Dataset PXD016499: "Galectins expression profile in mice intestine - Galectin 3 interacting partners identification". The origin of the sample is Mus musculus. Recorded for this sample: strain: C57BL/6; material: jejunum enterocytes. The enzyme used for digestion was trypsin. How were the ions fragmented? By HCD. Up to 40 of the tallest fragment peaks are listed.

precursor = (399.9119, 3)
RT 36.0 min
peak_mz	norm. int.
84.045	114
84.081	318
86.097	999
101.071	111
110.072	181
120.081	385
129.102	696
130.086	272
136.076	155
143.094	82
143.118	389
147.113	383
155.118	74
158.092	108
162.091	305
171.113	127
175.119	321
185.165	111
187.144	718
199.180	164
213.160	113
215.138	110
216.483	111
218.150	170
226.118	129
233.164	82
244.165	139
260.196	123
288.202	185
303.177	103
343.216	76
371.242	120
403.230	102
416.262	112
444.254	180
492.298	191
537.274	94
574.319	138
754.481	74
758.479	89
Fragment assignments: 84.045 (imm E-H2O) | 84.081 (imm K-NH3) | 86.097 (imm L/I) | 101.071 (imm Q) | 129.102 (y1-H2O+) | 130.086 (y1-NH3+) | 147.113 (y1+) | 187.144 (a2+) | 215.138 (b2+) | 260.196 (y2+) | 492.298 (y8++) | 758.479 (y6+)
Possible identities:
- TLPQKIQELK (highly likely, 90%)
Modifications: none
Molecular formula: C54H96N14O16
Calculated mass: 1196.7129 Da
Precursor error: +0.8 ppm
Observed mass: 1196.714 Da
Order taken from the database: T1-L2, P3-Q4, K5-E8